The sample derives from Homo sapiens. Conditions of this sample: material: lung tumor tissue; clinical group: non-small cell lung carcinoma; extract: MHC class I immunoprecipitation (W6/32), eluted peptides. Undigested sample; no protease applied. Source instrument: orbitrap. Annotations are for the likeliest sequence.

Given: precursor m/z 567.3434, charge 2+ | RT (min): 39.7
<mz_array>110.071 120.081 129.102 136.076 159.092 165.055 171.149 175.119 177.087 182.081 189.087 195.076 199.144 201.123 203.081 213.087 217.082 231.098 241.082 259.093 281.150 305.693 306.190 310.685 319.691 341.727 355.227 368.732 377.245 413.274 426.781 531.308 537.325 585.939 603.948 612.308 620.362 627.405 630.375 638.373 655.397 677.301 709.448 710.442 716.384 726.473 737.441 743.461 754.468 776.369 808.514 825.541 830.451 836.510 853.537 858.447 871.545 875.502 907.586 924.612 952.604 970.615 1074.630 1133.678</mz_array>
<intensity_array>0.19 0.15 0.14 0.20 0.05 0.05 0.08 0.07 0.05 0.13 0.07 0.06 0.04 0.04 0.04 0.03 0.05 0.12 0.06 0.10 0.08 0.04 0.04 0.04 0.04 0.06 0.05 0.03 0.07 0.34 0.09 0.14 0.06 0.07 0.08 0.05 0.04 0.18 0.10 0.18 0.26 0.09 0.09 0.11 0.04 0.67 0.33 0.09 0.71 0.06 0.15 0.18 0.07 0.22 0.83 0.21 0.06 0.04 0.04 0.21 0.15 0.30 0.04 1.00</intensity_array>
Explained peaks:
- y1 +Y, 182.081
- y2 +V, 281.150
- b5, 655.397
- b6 +V, 754.468
- b7 +V, 853.537
- b8 +V, 952.604
- b4-NH3, 537.325
- b5-NH3, 638.373
- b5-NH3++, 319.691
- b6-NH3, 737.441
- b6-H2O++, 368.732
- b7-NH3, 836.510
- a5, 627.405
- a6, 726.473
- a7, 825.541
- a8, 924.612
- p, 1133.678
- Imm-Y, 136.076
Suggested sequence: RRLQTVVVY (prob. 98%)
Intensity explained: 58%
Bonds covered: 4 of 8
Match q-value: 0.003
Species: Homo sapiens
Neutral mass: 1132.672 Da
Order not fixed by the main ion series: R1-T5